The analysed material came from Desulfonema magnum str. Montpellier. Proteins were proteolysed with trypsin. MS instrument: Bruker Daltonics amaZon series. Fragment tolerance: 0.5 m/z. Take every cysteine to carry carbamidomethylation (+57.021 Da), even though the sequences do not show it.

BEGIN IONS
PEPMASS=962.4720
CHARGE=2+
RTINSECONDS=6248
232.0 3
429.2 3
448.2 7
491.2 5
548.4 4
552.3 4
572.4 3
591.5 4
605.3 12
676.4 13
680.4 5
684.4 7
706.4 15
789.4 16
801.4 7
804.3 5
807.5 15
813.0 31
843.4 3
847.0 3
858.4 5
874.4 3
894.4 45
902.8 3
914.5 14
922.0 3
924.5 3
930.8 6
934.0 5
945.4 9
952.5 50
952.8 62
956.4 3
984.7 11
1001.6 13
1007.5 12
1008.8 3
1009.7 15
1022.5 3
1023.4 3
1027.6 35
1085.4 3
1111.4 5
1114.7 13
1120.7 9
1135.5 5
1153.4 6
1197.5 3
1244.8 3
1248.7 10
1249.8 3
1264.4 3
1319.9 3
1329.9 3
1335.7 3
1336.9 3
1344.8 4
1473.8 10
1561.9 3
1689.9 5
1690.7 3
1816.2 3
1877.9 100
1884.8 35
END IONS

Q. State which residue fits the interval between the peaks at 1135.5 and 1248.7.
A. Spacing 113.2 -> leucine or isoleucine (L/I), residue mass 113.1.

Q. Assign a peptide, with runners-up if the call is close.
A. WLHDQGADVIIAGGMGQR 0.99

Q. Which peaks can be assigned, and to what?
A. 491.2 -> y4 | 548.4 -> y5 | 605.3 -> y6 | 676.4 -> y7 | 789.4 -> y8 | 1001.6 -> y10 | 1244.8 -> y13 | 813.0 -> y16++ | 552.3 -> b4 | 680.4 -> b5 | 1022.5 -> b9 | 1135.5 -> b10 | 1248.7 -> b11 | 1319.9 -> b12 | 984.7 -> y10-NH3 | 1249.8 -> b11 M+1

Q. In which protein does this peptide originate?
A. Dinitrogenase iron-molybdenum cofactor domain-containing protein (dnm_096500, A0A975BXI4), residues 51 to 68.

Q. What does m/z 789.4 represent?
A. The ion at m/z 789.4 is y8, corresponding to the last 8 residues (IAGGMGQR), charge 1+.